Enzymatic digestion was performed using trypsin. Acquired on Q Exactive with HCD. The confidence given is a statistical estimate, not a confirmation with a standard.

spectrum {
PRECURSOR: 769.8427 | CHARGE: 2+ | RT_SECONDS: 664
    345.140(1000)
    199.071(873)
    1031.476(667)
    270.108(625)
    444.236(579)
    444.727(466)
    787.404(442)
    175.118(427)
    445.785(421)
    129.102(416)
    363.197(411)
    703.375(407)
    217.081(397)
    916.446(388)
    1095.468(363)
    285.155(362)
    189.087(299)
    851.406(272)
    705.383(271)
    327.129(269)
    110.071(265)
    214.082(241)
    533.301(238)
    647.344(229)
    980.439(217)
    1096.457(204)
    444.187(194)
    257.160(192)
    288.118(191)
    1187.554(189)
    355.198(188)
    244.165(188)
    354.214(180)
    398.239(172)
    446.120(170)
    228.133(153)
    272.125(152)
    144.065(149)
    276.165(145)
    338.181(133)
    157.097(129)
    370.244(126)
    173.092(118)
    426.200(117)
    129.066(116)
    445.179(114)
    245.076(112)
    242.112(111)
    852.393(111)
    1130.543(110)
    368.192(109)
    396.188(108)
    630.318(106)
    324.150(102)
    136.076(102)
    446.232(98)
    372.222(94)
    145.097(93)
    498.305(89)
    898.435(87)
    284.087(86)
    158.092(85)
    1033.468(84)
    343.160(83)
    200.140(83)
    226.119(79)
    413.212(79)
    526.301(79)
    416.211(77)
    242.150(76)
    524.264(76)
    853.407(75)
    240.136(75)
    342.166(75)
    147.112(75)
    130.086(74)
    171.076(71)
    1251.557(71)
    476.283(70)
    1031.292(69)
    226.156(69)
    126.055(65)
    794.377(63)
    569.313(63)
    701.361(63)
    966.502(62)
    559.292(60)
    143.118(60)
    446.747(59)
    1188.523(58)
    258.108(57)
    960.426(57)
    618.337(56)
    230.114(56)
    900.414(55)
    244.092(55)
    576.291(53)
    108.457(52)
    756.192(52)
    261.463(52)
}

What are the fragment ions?
175.118 is y1, 276.165 is y2, 363.197 is y3, 476.283 is y4, 533.301 is y5, 647.344 is y6, 794.377 is y7, 851.406 is y8, 426.200 is y8^2, 980.439 is y9, 1095.468 is y10, 1251.557 is y12, 217.081 is b2, 288.118 is b3, 345.140 is b4, 158.092 is y1-NH3, 630.318 is y6-NH3, 787.404 is y8-CH4SO, 916.446 is y9-CH4SO, 1031.476 is y10-CH4SO, 1130.543 is y11-CH4SO, 1187.554 is y12-CH4SO, 199.071 is b2-H2O, 270.108 is b3-H2O, 327.129 is b4-H2O, 189.087 is a2, 228.133 is internal AGV, 230.114 is internal TAG, 272.125 is internal GVD, 285.155 is internal NGL, 343.160 is internal AGVD

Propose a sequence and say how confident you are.
DTAGVDEGM[Oxidation]NGLSTR
Certainty: confident

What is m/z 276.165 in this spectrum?
m/z: 276.165 | Ion: y2 | Description: the last 2 residues (TR), charge 1+

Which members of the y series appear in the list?
y1, y2, y3, y4, y5, y6, y7, y8, y9, y10 and y12.

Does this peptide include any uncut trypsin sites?
The peptide contains none.

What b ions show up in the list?
b2, b3 and b4.